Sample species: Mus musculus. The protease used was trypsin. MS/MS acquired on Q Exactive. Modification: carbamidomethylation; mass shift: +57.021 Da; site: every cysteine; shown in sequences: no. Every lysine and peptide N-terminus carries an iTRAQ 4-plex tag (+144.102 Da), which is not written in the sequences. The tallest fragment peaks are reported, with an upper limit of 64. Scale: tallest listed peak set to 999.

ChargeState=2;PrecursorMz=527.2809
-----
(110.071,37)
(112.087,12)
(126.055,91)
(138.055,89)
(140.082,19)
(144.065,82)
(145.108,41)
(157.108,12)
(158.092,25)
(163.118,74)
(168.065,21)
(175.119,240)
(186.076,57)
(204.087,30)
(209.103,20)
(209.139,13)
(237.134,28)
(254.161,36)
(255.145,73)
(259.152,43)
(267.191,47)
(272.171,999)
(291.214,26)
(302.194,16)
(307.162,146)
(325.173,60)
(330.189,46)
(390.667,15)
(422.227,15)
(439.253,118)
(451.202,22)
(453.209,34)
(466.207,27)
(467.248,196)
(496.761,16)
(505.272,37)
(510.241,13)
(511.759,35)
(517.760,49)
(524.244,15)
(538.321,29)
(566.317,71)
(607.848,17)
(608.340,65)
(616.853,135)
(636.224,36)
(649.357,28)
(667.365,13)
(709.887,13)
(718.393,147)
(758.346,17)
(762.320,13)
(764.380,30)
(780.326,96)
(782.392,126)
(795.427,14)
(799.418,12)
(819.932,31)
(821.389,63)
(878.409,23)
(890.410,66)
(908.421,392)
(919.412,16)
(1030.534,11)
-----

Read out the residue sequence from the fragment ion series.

Precursor m/z 527.2809, charge 2+, neutral mass 1052.547 Da.

The b ladder begins at 1.007 (a proton) and is read from the N-terminus:
b1 259.152: +258.145 = N with the terminal +144.10
b2 330.189: +71.037 = A
b3 467.248: +137.059 = H
b4 566.317: +99.069 = V
b5 667.365: +101.048 = T
b6 782.392: +115.027 = D
From the last b ion to the whole peptide (MH+ - H2O): 253.15 = a gap consistent with P + R

Result: NAHVTD(253.15 Da), incomplete where a mass is shown.

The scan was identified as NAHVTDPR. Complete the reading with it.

253.15: PR, 253.154 by calculation
Calculated mass 1052.548 Da; observed 1052.547 Da.

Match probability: 99%
Fragment annotation: 272.171 (y2) | 175.119 (y1) | 467.248 (b3) | 782.392 (b6) | 439.253 (a3) | 255.145 (y2-NH3) | 566.317 (b4) | 330.189 (b2) | 259.152 (b1) | 145.108 (intact tag) | 110.071 (Imm-H) | 254.161 (y2-H2O) | 453.209 (int HVTD) | 764.380 (b6-H2O) | 538.321 (a4) | 649.357 (b5-H2O) | 237.134 (int HV) | 158.092 (y1-NH3) | 209.103 (int AH) | 302.194 (a2) | 209.139 (int HV-CO) | 667.365 (b5) | 157.108 (y1-H2O) | 112.087 (Imm-R-NH3)